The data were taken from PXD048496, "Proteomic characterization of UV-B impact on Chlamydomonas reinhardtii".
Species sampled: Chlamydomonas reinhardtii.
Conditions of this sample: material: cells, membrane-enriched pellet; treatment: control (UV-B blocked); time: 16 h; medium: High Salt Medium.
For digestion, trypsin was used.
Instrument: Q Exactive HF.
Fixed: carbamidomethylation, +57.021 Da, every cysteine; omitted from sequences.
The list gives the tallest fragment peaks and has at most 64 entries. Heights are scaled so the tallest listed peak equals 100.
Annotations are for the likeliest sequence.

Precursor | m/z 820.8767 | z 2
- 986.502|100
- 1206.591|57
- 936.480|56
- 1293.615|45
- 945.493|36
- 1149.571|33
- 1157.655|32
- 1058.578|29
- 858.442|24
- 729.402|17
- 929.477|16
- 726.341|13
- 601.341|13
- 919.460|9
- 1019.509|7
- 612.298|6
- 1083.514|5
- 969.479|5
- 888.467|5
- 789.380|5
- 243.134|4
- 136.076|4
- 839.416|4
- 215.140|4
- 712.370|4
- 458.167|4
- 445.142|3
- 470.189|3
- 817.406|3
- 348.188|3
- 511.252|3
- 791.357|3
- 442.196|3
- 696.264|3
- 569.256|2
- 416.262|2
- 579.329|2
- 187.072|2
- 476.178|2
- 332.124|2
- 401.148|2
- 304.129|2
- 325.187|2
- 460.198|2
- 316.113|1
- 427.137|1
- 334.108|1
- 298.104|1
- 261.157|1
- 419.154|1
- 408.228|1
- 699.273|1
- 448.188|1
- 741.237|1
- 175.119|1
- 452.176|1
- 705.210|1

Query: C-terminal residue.
Lysine (K)

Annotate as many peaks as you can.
{"y_2": 261.157, "y_3": 348.188, "y_4": 511.252, "y_5": 612.298, "y_6": 726.341, "y_8": 936.480, "y_9": 1083.514, "b_2": 243.134, "y_8-NH3": 919.460, "y_9-CH4SO": 1019.509, "a_2": 215.140, "imm Y": 136.076}

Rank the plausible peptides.
LEEGEM(+15.99)PLNTYSNK
Estimated probability: 99%